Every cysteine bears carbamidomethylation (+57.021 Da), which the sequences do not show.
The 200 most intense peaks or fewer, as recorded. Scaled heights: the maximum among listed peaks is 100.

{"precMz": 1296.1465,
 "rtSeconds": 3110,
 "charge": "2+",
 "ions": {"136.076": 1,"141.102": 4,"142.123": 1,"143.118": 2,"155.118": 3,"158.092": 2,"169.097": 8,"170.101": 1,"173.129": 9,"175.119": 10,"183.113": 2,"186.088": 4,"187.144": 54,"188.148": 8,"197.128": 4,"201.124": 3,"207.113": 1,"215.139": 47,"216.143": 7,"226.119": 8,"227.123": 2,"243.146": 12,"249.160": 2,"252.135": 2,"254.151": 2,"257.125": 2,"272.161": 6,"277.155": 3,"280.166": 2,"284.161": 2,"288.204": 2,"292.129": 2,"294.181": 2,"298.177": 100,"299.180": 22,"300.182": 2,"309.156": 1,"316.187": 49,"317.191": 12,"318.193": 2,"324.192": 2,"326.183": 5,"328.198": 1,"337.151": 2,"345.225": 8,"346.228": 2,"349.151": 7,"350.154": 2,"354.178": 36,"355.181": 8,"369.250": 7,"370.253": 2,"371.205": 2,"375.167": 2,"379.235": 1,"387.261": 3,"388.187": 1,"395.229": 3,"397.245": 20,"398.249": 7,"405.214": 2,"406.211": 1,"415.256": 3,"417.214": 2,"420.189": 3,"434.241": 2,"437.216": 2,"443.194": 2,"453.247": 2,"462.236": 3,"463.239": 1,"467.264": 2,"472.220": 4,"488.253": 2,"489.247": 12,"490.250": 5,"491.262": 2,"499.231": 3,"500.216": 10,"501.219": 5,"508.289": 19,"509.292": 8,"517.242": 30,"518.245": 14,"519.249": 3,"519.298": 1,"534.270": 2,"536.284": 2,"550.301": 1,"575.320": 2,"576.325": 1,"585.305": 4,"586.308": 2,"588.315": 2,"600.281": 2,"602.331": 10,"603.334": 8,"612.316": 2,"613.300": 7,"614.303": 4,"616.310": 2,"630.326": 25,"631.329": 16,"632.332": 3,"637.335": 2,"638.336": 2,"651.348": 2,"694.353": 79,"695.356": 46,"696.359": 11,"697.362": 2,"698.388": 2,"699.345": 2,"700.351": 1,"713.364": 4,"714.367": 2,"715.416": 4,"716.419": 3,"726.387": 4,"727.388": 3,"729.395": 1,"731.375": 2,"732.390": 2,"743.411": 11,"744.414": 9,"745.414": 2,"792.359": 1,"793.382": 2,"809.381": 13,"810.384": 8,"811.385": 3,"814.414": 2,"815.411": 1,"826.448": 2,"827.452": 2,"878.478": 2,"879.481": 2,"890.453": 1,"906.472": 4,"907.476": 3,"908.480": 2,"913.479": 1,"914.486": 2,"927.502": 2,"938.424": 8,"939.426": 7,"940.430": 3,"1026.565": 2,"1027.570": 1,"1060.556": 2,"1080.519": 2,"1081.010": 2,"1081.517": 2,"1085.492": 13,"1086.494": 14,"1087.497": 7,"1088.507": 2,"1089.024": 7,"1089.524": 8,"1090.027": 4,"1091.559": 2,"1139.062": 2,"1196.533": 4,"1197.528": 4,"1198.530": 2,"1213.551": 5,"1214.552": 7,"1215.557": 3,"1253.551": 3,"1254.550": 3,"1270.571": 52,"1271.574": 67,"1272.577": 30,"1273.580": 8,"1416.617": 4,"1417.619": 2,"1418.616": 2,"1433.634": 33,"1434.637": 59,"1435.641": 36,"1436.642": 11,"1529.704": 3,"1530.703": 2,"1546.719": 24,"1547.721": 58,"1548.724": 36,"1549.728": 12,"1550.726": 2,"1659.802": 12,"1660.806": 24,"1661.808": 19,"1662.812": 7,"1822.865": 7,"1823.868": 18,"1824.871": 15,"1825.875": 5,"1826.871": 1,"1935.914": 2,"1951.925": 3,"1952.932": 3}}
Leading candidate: TITVPAGQYILYGEFEDGEYGIR
ID confidence: probable
PTMs: none | Elemental formula: C119H175N27O38 | Calculated monoisotopic mass: 2590.2591 Da | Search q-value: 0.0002 | Observed mass: 2590.278 Da | Order not shown by the fragments: T1-I2, P5-G7
Marked peaks:
* 136.08 = imm Y
* 141.10 = internal PA-CO
* 158.09 = y1-NH3
* 169.10 = internal PA
* 170.10 = internal PA iso1
* 173.13 = internal TV-CO
* 175.12 = y1
* 183.11 = internal TV-H2O
* 186.09 = internal GQ
* 187.14 = a2
* 188.15 = a2 iso1
* 197.13 = b2-H2O
* 201.12 = internal TV
* 215.14 = b2
* 216.14 = b2 iso1
* 226.12 = internal PAG
* 227.12 = internal PAG iso1
* 249.16 = internal YI-CO
* 257.13 = internal AGQ
* 277.16 = internal YI
* 288.20 = y2
* 292.13 = internal QY
* 298.18 = b3-H2O
* 299.18 = b3-H2O iso1
* 300.18 = b3-H2O iso2
* 316.19 = b3
* 317.19 = b3 iso1
* 318.19 = b3 iso2
* 328.20 = y3-NH3
* 345.23 = y3
* 346.23 = y3 iso1
* 349.15 = internal GQY
* 350.15 = internal GQY iso1
* 354.18 = internal PAGQ
* 355.18 = internal PAGQ iso1
* 387.26 = a4
* 397.25 = b4-H2O
* 398.25 = b4-H2O iso1
* 405.21 = internal QYI
* 415.26 = b4
* 420.19 = internal AGQY
* 462.24 = internal GQYI
* 463.24 = internal GQYI iso1
* 491.26 = y4-NH3
* 508.29 = y4
* 509.29 = y4 iso1
* 517.24 = internal PAGQY
* 518.25 = internal PAGQY iso1
* 519.25 = internal PAGQY iso2
* 630.33 = internal PAGQYI
* 631.33 = internal PAGQYI iso1
* 632.33 = internal PAGQYI iso2
* 637.34 = y5
* 638.34 = y5 iso1
* 694.35 = y6
* 695.36 = y6 iso1
* 696.36 = y6 iso2
* 697.36 = y6 iso3
* 792.36 = y7-NH3
* 809.38 = y7
* 810.38 = y7 iso1
* 811.39 = y7 iso2
* 913.48 = b9-H2O
* 914.49 = b9-H2O iso1
* 938.42 = y8
* 939.43 = y8 iso1
* 940.43 = y8 iso2
* 1026.57 = b10-H2O
* 1027.57 = b10-H2O iso1
* 1085.49 = y9
* 1086.49 = y9 iso1
* 1087.50 = y9 iso2
* 1088.51 = y9 iso3
* 1089.02 = y19 2+
* 1089.52 = y19 2+ iso1
* 1090.03 = y19 2+ iso2
* 1196.53 = y10-H2O
* 1197.53 = y10-H2O iso1
* 1198.53 = y10-H2O iso2
* 1214.55 = y10
* 1215.56 = y10 iso1
* 1253.55 = y11-H2O
* 1254.55 = y11-H2O iso1
* 1271.57 = y11
* 1272.58 = y11 iso1
* 1273.58 = y11 iso2
* 1416.62 = y12-H2O
* 1417.62 = y12-H2O iso1
* 1418.62 = y12-H2O iso2
* 1434.64 = y12
* 1435.64 = y12 iso1
* 1436.64 = y12 iso2
* 1529.70 = y13-H2O
* 1530.70 = y13-H2O iso1
* 1547.72 = y13
* 1548.72 = y13 iso1
* 1549.73 = y13 iso2
* 1550.73 = y13 iso3
* 1660.81 = y14
* 1661.81 = y14 iso1
* 1662.81 = y14 iso2
* 1823.87 = y15
* 1824.87 = y15 iso1
* 1825.88 = y15 iso2
* 1826.87 = y15 iso3
* 1951.93 = y16
* 1952.93 = y16 iso1

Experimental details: The biological material was derived from Prevotella intermedia ATCC 25611 = DSM 20706. The protein sample was treated with trypsin for digestion. Data were collected on Orbitrap Fusion Lumos.